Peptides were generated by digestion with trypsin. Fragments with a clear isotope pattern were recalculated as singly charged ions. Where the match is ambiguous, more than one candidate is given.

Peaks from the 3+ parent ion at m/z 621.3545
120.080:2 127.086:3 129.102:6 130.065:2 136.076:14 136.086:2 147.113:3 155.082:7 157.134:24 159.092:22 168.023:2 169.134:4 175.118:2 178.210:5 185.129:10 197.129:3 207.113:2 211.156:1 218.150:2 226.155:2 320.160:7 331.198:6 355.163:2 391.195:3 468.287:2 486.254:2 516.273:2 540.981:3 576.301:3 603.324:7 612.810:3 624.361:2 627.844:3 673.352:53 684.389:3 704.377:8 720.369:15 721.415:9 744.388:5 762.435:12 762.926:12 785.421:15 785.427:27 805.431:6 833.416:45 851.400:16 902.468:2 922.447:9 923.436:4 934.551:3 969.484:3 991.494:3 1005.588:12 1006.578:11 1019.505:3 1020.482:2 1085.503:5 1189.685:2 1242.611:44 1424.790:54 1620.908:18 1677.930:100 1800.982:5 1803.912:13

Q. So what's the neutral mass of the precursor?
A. Subtract 1.00728 from the m/z and multiply the result by 3: 1861.042 Da.

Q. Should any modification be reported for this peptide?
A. The answer is no.

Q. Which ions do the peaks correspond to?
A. 147.113 -> y(1), 218.150 -> y(2), 576.301 -> y(6), 673.352 -> y(7), 744.388 -> y(8), 902.468 -> y(10), 627.844 -> y(13)++, 684.389 -> y(14)++, 1424.790 -> y(15), 762.435 -> y(16)++, 1620.908 -> y(17), 1677.930 -> y(18), 185.129 -> b(2), 129.102 -> y(1)-H2O, 704.377 -> y(15)-NH3++, 157.134 -> a(2), 127.086 -> int GP-CO, 155.082 -> int GP, 169.134 -> int PV-CO, 197.129 -> int PV, 355.163 -> int PGAE

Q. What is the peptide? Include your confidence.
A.
#1 ALGPVGLRPVSAAPGAETAK - 0.99

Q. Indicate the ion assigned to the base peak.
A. The signal at m/z 1677.930 is annotated y(18): the last 18 residues (GPVGLRPVSAAPGAETAK), charge 1+.